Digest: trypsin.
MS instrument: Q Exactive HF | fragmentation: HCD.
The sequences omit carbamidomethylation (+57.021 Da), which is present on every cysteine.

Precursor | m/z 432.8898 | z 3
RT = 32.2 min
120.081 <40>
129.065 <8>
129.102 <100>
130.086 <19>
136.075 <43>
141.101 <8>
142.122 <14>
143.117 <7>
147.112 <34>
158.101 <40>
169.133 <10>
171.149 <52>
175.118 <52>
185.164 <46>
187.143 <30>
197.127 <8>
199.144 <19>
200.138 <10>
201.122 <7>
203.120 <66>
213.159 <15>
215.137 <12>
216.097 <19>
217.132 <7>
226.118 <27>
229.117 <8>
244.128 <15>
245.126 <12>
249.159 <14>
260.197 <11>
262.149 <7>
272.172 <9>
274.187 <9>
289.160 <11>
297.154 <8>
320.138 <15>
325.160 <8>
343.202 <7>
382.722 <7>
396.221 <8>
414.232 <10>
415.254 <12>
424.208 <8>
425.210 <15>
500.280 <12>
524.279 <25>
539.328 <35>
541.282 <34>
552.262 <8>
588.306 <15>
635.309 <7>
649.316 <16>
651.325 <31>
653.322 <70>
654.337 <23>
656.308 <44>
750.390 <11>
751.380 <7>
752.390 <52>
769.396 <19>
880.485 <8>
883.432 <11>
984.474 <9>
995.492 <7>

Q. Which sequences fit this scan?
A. MVADKVEVYSR
Confidence in the match: 99%
Could also be: nothing close

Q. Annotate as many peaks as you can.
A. immonium Y = 136.075; y(1) = 175.118; a(2) = 203.120; y(2)-NH3 = 245.126; y(2) = 262.149; int VADK = 414.232; y(3) = 425.210; y(4) = 524.279; y(5)-H2O = 635.309; y(5) = 653.322; y(6) = 752.390; y(7) = 880.485

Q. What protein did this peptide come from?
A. Heat shock protein 75 kDa, mitochondrial (Trap1, Q9CQN1), residues 212 to 222.